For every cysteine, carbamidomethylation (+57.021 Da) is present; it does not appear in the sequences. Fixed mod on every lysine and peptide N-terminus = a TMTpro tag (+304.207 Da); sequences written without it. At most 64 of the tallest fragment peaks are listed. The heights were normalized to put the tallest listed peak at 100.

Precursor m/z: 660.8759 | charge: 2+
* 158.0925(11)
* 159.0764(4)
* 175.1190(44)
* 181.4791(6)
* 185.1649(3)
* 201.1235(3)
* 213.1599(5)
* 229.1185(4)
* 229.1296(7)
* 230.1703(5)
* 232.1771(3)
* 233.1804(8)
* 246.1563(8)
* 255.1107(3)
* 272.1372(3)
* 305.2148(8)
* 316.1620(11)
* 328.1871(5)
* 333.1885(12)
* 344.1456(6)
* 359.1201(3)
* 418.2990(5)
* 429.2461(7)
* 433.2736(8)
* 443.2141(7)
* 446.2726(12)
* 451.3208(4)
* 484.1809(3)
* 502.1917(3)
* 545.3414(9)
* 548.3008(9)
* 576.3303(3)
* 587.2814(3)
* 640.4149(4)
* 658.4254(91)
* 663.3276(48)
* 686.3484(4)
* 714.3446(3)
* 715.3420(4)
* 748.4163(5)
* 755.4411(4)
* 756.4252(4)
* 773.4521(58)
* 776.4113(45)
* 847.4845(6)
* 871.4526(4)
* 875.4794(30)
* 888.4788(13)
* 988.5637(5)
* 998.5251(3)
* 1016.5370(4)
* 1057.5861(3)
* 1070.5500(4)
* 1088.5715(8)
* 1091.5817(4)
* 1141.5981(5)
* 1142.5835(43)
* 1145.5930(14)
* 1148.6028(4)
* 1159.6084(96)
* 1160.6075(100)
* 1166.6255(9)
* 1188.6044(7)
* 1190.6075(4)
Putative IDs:
1) QDDLVISAR - 99%
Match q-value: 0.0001
Neutral mass: 1319.737 Da
Assigned peaks: 175.1190: y1; 246.1563: y2; 333.1885: y3; 446.2726: y4; 545.3414: y5; 658.4254: y6; 773.4521: y7; 888.4788: y8; 433.2736: b1; 548.3008: b2; 663.3276: b3; 776.4113: b4; 875.4794: b5; 988.5637: b6; 158.0925: y1-NH3; 229.1296: y2-NH3; 316.1620: y3-NH3; 429.2461: y4-NH3; 640.4149: y6-H2O; 755.4411: y7-H2O; 756.4252: y7-NH3; 871.4526: y8-NH3; 1057.5861: b7-H2O; 748.4163: a4; 847.4845: a5; 159.0764: int(SA); 185.1649: int(LV-CO); 201.1235: int(IS); 213.1599: int(LV); 229.1185: int(DL); 328.1871: int(DLV); 344.1456: int(DDL); 443.2141: int(DDLV); 305.2148: intact tag

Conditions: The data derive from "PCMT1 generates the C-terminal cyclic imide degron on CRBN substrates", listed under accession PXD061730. Organisms in this study: Homo sapiens and Mus musculus. Experimental condition: run type: fraction series; material: hippocampus; tmt channels: wild type and Crbn knockout mice (4 each); fraction: 14. The proteins had been digested by trypsin. Instrument: Orbitrap Eclipse (fragmentation by HCD).